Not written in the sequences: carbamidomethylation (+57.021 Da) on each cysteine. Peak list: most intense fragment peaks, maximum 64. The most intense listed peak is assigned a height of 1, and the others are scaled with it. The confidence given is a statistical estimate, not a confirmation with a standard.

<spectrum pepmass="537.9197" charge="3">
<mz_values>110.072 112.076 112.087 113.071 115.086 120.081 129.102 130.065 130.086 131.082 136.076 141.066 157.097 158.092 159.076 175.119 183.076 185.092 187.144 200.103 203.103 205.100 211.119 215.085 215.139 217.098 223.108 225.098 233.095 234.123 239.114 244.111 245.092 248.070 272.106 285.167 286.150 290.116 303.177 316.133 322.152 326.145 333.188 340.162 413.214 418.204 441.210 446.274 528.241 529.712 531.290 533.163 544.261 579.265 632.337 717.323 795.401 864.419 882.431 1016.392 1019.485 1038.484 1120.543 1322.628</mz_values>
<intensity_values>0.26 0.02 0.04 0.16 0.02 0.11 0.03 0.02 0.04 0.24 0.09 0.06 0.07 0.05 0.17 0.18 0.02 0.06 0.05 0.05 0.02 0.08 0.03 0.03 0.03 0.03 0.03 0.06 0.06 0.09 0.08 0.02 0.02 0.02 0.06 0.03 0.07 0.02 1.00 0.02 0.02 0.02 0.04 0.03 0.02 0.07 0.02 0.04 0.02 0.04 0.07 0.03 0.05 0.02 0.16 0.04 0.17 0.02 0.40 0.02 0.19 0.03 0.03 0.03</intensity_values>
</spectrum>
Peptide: GTMTTTHSYTLDQR
Confidence in the match: 99%
Modified residues: none
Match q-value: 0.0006
Measured neutral mass: 1610.737 Da
Assigned peaks: {"110.072": "imm(H)", "112.087": "imm(R-NH3)", "131.082": "a2", "136.076": "imm(Y)", "141.066": "b2-H2O", "158.092": "y1-NH3", "159.076": "b2", "175.119": "y1", "185.092": "TT-H2O internal", "187.144": "TL-CO internal", "203.103": "TT internal", "205.100": "TM-CO internal", "211.119": "TH-CO internal", "215.085": "TM-H2O internal", "215.139": "TL internal", "225.098": "HS internal", "233.095": "TM internal", "239.114": "TH internal", "272.106": "b3-H2O", "285.167": "y2-H2O", "286.150": "y2-NH3", "290.116": "b3", "303.177": "y2", "322.152": "TTH-H2O internal", "326.145": "THS internal", "340.162": "TTH internal", "418.204": "y3", "441.210": "TTTH internal", "531.290": "y4", "632.337": "y5", "795.401": "y6", "864.419": "y7-H2O", "882.431": "y7", "1019.485": "y8", "1120.543": "y9", "1322.628": "y11"}

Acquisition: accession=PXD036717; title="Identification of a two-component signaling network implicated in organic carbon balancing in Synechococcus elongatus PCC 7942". The sample originates from Synechococcus elongatus PCC 7942 = FACHB-805. Sample conditions: strain: PCC 7942; material: cells; genotype: sucrose export strain (CscB-SPS); extract: streptavidin-enriched biotinylated proteins; comparison: RpaA-APEX2 bait versus parent strain without fusion. The digesting enzyme was trypsin. Spectrometer: Q Exactive. Where isotope peaks gave a fragment's charge, it was converted to its singly charged m/z.